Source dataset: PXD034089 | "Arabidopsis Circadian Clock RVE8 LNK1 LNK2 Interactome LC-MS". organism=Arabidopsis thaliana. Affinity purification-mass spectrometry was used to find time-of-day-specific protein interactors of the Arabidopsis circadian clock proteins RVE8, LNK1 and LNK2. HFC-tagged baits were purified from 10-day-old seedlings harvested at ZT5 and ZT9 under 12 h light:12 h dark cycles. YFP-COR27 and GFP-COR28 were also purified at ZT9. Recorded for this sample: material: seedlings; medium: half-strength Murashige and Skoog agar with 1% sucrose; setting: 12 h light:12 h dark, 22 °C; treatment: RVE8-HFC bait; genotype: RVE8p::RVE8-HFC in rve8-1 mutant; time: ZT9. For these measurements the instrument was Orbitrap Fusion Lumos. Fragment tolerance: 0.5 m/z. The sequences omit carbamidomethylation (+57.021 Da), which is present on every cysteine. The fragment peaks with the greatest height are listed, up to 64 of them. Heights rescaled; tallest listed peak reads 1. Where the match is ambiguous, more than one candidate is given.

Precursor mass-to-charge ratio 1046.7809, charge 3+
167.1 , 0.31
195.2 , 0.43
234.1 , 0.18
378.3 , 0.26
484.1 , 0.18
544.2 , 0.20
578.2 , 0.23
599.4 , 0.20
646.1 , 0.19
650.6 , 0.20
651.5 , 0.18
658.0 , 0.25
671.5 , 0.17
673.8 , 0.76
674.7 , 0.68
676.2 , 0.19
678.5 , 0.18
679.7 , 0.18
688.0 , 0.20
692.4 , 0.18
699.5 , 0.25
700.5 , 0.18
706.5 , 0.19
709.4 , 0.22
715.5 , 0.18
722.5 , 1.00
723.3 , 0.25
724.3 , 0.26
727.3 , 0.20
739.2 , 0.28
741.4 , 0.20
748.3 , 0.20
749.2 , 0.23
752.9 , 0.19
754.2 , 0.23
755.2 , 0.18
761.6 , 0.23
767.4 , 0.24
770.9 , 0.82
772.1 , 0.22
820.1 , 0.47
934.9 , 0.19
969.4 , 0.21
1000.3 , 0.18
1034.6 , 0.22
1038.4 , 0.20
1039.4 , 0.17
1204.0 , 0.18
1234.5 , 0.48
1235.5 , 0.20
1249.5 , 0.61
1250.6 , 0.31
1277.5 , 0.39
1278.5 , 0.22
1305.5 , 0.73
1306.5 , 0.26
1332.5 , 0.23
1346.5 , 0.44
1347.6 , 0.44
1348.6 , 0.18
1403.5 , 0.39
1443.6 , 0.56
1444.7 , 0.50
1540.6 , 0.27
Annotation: no assignments
Rank 1: not identified